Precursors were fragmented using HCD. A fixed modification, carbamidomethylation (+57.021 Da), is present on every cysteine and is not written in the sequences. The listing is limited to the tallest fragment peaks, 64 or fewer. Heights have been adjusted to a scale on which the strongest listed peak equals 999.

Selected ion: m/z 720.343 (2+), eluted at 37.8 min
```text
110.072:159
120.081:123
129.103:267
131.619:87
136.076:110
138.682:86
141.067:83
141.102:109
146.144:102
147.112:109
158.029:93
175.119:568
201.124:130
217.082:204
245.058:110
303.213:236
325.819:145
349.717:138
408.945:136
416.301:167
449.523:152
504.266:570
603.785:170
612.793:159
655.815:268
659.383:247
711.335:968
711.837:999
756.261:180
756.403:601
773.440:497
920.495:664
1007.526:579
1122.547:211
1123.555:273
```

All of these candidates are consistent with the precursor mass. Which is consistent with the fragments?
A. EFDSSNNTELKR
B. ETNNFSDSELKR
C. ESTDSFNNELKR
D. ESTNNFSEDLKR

ESTDSFNNELKR, listed as C.

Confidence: very strong
Marked peaks:
711.837  precursor-H2O 2+ isotope
711.335  precursor-H2O 2+
920.495  y(7)
756.403  y(6)-NH3
1007.526  y(8)
504.266  y(8) 2+
175.119  y(1)
1123.555  y(9) isotope
655.815  y(11) 2+
659.383  y(5)
303.213  y(2)
1122.547  y(9)
217.082  b(2)
603.785  y(10)-NH3 2+
416.301  y(3)
120.081  imm F